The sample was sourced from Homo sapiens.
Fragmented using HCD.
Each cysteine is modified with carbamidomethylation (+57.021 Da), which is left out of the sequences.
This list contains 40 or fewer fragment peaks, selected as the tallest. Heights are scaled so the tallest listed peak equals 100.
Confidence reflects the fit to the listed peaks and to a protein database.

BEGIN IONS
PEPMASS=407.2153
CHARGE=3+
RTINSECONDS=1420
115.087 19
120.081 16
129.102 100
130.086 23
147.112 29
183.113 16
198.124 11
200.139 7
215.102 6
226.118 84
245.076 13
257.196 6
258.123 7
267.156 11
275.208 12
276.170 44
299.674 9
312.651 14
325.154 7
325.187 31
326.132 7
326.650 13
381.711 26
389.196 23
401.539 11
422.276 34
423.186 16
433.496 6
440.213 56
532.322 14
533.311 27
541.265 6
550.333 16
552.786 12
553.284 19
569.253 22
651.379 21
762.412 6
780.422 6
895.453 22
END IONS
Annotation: y1 147.11, y2 275.21, y3 422.28, y4 550.33, y5 651.38, y6 780.42, y7 895.45, b2 226.12, b3 325.19, b4 440.21, b5 569.25, y1-H2O 129.10, y1-NH3 130.09, y2-H2O 257.20, y4-H2O 532.32, y4-NH3 533.31, y4-NH3++ 267.16, y6-H2O 762.41, y6-H2O++ 381.71, y9-H2O++ 552.79, y9-NH3++ 553.28, b4-NH3 423.19, a2 198.12, p-NH3+++ 401.54, VD internal 215.10, DE internal 245.08, FK internal 276.17, immonium F 120.08
Assignment: PQVDETQFKK (almost certain, 99%)
Modifications: none
Chemical formula: C54H86N14O18
Bonds covered: 8 of 9
Protein's organism: Homo sapiens
Order not shown by the fragments: P1-Q2